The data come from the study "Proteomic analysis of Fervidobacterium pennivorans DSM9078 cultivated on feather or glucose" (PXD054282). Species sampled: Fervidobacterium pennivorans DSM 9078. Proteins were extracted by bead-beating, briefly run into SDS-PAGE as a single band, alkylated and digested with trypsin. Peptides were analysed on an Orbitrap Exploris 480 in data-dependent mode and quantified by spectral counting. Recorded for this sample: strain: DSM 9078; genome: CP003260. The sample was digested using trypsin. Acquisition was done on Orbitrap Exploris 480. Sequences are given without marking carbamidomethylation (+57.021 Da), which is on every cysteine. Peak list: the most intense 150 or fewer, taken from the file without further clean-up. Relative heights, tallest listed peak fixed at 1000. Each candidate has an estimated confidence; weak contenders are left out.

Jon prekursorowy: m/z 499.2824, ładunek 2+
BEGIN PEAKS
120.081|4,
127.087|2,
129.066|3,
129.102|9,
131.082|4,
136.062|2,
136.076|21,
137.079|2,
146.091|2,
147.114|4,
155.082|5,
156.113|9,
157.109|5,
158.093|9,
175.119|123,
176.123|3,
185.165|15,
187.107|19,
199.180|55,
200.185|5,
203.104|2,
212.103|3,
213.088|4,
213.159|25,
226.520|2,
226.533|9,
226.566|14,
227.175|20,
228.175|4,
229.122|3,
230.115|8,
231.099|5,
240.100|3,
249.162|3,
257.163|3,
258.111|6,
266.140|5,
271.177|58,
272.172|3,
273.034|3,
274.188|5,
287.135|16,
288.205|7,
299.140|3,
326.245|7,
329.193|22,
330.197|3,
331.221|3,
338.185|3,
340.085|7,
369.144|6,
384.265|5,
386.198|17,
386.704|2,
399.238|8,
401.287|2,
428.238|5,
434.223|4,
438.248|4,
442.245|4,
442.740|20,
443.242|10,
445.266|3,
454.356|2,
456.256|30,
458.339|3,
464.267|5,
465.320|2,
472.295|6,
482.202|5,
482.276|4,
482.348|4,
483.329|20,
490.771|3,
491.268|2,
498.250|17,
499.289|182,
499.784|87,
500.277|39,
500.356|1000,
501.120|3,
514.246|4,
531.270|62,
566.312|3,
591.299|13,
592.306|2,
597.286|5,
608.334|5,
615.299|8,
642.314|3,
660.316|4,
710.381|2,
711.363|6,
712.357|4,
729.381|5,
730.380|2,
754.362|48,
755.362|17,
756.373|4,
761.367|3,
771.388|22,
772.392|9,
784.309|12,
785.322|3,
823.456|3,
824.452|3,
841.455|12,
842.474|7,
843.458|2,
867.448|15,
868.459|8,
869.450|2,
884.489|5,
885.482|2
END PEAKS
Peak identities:
m/z 175.119: y1 +R
m/z 331.221: y2 +R
m/z 445.266: y3 +N
m/z 608.334: y4 +Y
m/z 771.388: y5 +Y
m/z 386.198: y5(2+)
m/z 884.489: y6 +I
m/z 442.740: y6(2+)
m/z 227.175: b2 +II
m/z 823.456: b6
m/z 157.109: y1-H2O
m/z 158.093: y1-NH3
m/z 428.238: y3-NH3
m/z 591.299: y4-NH3
m/z 754.362: y5-NH3
m/z 867.448: y6-NH3
m/z 434.223: y6-NH3(2+)
m/z 199.180: a2
m/z 490.771: precursor-NH3(2+)
m/z 136.076: immonium Y
m/z 137.079: immonium Y M+1
m/z 176.123: y1 M+1
m/z 200.185: a2 M+1
m/z 443.242: y6(2+) M+1
m/z 491.268: precursor-NH3(2+) M+1
m/z 592.306: y4-NH3 M+1
m/z 755.362: y5-NH3 M+1
m/z 772.392: y5 M+1
m/z 824.452: b6 M+1
Candidates, best first:
  IIYYNRR [firm]
PTMs: none | Molecular formula: C46H72N14O11 | Calculated monoisotopic mass: 996.5505 Da | Error: -0.3 ppm | Cleavages seen: 6 of 6 | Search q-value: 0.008 | Measured neutral mass: 996.550 Da